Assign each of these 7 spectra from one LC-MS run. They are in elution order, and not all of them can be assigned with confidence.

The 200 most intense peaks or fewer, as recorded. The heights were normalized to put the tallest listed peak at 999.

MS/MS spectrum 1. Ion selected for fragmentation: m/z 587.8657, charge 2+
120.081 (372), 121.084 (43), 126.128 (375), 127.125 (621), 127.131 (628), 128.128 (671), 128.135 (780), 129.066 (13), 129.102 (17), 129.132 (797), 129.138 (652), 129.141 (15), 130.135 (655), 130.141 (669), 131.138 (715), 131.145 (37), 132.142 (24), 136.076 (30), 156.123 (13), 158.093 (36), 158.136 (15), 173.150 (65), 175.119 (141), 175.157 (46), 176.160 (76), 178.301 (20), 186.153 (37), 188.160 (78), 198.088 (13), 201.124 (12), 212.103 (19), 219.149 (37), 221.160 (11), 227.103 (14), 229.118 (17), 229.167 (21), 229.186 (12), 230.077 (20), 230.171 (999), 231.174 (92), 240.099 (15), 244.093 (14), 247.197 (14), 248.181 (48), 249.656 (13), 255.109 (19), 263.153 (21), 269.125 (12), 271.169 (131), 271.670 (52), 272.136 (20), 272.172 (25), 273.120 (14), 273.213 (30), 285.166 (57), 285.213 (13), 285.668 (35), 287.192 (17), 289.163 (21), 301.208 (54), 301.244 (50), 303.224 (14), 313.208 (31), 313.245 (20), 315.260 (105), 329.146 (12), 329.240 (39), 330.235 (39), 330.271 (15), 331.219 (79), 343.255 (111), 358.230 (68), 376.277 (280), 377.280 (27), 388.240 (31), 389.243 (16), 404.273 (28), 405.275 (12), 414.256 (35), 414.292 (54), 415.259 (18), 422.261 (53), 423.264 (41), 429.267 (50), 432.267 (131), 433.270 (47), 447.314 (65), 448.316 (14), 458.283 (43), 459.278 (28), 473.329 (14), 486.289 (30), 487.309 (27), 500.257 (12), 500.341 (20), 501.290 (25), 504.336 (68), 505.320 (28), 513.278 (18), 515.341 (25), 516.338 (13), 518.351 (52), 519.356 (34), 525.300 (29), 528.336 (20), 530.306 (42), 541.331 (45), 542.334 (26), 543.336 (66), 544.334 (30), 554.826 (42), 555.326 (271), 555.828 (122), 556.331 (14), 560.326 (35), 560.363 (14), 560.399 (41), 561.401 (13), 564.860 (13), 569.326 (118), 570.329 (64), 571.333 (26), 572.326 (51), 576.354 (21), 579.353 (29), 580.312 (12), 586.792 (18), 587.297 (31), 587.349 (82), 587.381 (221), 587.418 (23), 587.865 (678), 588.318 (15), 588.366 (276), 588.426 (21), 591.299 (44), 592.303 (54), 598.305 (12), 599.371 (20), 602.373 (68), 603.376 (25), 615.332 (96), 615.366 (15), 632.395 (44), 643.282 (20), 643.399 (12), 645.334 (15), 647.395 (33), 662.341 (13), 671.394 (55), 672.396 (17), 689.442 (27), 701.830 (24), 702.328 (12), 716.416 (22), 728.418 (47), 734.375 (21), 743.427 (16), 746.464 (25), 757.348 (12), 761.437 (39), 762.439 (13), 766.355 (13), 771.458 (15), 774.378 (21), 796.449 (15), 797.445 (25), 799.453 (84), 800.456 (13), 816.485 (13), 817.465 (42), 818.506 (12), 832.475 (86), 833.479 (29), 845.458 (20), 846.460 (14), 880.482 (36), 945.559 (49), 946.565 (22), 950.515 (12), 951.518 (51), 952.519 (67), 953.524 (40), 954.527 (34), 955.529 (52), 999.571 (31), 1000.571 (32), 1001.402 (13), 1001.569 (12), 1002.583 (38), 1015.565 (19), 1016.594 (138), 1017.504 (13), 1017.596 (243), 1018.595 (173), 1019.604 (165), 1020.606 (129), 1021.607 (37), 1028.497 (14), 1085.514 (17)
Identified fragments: y1+ at 376.277, y2+ at 505.320, y3+ at 576.354, y4+ at 647.395, y5+ at 746.464, b1+ at 301.208, b2+ at 429.267, b3+ at 528.336, b4+ at 599.371, b6+ at 799.453, y2-H2O+ at 487.309, a1+ at 273.213, a3+ at 500.341, a6+ at 771.458, prec-NH3++ at 579.353, prec++ at 587.865, cleaved tag at 230.171, reporter at 126.128, reporter at 127.125, reporter at 127.131, reporter at 128.128, reporter at 128.135, reporter at 129.132, reporter at 129.138, reporter at 129.141, reporter at 130.135, reporter at 130.141, reporter at 131.138, reporter at 131.145, reporter isotope at 132.142, cleaved tag isotope at 231.174, y1+ isotope at 377.280, prec++ isotope at 588.366, b6+ isotope at 800.456
Best match: [TMT6plex]-AQVAAEK[TMT6plex]
P(correct): 75%

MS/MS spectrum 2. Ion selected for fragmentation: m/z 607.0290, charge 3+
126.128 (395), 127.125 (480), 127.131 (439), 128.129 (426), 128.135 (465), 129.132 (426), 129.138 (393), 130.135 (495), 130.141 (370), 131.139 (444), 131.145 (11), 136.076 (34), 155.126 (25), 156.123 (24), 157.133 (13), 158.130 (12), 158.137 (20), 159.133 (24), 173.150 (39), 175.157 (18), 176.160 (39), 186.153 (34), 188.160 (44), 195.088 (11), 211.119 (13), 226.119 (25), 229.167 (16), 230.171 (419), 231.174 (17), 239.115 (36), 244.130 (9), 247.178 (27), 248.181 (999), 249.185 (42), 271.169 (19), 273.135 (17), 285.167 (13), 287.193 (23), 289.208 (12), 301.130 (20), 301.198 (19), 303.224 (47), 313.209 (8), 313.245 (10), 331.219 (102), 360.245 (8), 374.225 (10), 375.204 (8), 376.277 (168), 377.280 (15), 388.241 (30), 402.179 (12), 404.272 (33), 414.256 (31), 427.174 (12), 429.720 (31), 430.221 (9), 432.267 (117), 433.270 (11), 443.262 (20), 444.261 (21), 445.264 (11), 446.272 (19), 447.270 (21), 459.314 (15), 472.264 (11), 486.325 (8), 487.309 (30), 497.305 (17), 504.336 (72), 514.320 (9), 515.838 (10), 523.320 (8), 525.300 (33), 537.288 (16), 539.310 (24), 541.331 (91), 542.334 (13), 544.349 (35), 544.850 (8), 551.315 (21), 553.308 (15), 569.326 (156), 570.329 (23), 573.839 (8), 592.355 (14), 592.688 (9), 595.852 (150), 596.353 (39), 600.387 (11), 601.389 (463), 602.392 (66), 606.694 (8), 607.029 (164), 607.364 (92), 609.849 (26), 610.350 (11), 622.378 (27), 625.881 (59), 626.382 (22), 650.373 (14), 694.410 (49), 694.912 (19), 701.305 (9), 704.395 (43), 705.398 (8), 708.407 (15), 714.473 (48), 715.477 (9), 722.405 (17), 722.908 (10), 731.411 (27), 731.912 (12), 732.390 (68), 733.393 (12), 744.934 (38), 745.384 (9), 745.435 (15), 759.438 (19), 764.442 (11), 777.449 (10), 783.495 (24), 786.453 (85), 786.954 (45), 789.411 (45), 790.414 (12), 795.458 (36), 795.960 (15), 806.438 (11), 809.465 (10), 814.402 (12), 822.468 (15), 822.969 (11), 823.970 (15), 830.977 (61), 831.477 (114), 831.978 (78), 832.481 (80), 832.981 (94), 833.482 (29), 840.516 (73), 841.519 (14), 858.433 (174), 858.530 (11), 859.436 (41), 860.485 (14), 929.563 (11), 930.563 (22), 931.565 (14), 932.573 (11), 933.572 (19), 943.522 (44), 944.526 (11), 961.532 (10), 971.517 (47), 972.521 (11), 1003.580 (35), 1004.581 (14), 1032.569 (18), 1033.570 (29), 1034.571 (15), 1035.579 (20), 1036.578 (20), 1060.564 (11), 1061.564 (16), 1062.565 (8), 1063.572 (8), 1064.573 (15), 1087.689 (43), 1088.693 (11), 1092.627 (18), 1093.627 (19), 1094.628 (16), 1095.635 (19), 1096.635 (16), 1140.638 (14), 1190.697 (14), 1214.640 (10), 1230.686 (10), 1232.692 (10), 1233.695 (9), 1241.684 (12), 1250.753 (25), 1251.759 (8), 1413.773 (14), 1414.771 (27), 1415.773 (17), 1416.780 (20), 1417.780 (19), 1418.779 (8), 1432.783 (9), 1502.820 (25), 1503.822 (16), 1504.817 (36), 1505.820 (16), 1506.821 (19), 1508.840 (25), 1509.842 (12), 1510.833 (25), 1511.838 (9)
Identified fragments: nothing assigned
Best match: unassigned

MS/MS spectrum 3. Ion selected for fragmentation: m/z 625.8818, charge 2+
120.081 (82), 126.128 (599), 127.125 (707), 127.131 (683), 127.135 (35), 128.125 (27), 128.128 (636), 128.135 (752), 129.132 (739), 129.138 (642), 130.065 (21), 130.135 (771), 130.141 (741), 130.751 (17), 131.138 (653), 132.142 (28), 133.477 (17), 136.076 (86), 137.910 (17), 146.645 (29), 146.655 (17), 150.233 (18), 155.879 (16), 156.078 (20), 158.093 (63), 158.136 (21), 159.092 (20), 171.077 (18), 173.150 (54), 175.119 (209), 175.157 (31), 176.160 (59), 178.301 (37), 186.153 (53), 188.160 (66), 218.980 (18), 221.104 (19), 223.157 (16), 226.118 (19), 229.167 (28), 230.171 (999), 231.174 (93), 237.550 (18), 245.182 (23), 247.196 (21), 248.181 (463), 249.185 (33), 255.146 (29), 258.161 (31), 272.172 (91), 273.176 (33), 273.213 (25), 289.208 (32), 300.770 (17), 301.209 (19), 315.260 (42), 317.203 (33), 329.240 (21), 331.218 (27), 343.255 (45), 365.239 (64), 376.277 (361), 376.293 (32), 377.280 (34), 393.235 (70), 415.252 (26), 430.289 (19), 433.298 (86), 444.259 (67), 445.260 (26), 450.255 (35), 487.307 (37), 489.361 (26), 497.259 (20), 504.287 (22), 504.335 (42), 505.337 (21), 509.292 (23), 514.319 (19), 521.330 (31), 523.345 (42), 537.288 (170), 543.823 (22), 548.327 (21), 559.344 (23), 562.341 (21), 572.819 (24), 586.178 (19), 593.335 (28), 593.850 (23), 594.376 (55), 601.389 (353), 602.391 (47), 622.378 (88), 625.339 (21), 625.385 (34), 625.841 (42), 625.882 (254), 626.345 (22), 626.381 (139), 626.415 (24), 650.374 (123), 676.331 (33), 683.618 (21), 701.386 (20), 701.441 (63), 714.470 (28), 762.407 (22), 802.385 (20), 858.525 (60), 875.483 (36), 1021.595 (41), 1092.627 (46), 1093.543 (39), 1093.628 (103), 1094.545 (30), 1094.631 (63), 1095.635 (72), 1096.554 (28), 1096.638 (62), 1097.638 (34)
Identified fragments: nothing assigned
Best match: no peptide assigned

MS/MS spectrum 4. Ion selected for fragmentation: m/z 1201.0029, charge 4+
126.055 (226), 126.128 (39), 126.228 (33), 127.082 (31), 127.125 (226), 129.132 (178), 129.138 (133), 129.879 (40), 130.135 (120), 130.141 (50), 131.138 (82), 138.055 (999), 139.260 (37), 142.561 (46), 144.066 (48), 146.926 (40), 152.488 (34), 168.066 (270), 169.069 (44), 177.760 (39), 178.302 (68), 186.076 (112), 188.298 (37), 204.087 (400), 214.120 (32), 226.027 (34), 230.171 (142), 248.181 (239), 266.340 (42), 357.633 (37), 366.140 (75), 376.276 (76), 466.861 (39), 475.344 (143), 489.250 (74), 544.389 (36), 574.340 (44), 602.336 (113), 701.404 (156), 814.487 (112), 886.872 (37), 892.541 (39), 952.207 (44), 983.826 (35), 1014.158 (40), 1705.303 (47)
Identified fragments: nothing assigned
Best match: not identified

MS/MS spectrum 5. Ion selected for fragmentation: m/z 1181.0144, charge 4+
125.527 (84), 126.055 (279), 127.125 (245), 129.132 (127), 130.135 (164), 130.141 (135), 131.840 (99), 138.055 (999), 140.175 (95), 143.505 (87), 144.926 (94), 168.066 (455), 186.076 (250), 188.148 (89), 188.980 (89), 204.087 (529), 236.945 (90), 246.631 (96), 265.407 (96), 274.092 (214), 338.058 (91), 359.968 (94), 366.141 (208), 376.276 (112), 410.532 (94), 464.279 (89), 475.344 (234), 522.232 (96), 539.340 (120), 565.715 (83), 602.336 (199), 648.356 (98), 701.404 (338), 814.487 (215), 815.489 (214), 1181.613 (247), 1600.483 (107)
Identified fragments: nothing assigned
Best match: none found

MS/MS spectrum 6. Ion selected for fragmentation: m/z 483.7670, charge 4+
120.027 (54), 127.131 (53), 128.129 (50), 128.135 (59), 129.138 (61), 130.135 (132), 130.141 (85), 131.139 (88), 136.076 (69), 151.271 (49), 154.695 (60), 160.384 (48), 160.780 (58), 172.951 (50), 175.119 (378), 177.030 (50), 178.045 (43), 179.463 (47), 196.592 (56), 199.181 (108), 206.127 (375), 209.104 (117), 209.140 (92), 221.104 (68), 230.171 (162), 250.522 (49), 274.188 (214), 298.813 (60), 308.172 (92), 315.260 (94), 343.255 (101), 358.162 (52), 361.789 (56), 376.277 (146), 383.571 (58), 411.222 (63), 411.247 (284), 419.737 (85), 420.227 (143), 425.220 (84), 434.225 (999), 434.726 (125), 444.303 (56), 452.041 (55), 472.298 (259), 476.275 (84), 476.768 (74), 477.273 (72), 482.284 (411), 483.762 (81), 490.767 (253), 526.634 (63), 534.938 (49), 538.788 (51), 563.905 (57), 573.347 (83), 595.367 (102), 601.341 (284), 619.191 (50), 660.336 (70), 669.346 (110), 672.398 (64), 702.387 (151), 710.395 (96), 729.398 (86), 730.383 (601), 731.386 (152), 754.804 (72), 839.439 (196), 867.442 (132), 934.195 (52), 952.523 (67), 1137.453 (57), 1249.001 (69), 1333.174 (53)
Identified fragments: nothing assigned
Best match: unassigned
Some peaks fit a peptide that may have been co-isolated: [TMT6plex]-LEQEHLLEDIAHVR (4+, m/z 483.52): y1+ at 175.119, y2+ at 274.188, y3+ at 411.247, b2+ at 472.298, y4+ at 482.284, y5+ at 595.367, y6+ at 710.395, b4+ at 729.398, y7+ at 839.439, y8+ at 952.523

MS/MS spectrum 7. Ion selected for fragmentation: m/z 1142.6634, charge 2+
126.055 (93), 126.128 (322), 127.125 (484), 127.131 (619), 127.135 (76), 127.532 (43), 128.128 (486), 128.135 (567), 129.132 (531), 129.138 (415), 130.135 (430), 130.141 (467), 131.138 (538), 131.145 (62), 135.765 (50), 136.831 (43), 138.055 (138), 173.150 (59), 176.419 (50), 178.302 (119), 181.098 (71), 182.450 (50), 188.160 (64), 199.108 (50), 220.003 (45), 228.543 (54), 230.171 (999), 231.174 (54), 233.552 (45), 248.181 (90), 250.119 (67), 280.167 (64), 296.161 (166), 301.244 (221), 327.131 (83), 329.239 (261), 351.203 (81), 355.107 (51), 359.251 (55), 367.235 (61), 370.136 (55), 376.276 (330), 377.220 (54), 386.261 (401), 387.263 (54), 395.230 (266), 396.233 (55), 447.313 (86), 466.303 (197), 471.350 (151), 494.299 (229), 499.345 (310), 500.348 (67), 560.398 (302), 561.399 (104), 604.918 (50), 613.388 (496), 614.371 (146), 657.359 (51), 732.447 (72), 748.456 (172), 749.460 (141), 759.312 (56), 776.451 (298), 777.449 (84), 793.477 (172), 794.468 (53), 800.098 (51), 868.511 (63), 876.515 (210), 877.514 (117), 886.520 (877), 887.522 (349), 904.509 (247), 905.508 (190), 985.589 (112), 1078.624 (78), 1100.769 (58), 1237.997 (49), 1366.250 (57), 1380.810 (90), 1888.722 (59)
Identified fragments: nothing assigned
Best match: no reliable match

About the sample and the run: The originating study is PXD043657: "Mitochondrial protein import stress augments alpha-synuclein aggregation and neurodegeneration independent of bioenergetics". Sample source (organism): Mus musculus. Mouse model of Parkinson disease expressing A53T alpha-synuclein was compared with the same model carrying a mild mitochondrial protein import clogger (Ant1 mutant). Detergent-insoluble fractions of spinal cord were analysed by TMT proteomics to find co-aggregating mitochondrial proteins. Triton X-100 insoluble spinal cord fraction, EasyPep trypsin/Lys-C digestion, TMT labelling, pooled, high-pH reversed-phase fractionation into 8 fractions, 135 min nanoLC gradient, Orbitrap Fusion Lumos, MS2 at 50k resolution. The sample: material: spinal cord, Triton X-100 insoluble fraction; extract: 0.5% Triton X-100 insoluble fraction. Enzymatic digestion was performed using trypsin. The instrument was Orbitrap Fusion Lumos.